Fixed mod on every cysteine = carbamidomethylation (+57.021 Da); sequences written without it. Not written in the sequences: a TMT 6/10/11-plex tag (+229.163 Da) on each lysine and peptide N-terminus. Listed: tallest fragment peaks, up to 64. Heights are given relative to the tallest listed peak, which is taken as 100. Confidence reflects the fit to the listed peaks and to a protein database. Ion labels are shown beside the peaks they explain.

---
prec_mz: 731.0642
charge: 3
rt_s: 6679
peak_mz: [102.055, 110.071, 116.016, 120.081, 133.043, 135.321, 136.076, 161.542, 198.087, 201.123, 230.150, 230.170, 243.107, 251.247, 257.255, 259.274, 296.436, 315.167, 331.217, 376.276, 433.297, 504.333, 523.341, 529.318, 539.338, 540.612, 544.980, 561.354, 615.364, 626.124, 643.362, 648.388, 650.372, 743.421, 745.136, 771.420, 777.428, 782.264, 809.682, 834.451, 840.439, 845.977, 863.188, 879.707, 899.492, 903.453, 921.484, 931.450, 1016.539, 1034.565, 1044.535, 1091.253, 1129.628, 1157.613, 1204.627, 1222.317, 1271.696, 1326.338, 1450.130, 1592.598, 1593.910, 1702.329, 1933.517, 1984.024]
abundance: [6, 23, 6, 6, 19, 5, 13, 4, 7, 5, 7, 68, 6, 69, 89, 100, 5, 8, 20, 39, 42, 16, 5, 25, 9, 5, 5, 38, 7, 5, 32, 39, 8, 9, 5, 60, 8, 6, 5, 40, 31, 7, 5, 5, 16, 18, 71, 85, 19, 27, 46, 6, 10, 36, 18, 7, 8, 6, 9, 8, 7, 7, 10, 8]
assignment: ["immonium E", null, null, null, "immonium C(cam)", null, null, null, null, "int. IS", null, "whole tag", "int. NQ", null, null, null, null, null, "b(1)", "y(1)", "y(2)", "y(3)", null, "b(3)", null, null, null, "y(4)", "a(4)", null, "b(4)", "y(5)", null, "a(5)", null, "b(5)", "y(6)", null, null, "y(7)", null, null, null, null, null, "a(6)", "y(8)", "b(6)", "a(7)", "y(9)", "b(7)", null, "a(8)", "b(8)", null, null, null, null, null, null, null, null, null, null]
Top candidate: TPTNQCILISGESGAGK
Chance of being right: 0.99
Close rivals: none found
Chemical formula: C87[13C]8H161N23[15N]2O31S | Share of listed intensity explained: 59% | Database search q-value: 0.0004 | From protein: Uncharacterized protein (MGAL_10B086313, A0A8B6H7L9) | Location: 94-110 | Taxon: Mytilus galloprovincialis | Observed mass: 2190.171 Da

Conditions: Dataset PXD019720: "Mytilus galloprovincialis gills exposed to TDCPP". The sample originates from Mytilus galloprovincialis. Recorded for this sample: run type: fraction series; material: gills; mixed conditions: control, solvent control (acetone) and TDCPP 10 µg/L at 7 and 28 days; extract: high pH reversed-phase peptide fraction; fraction: fraction 5. Digestion was done with trypsin. Recorded on LTQ Orbitrap Elite.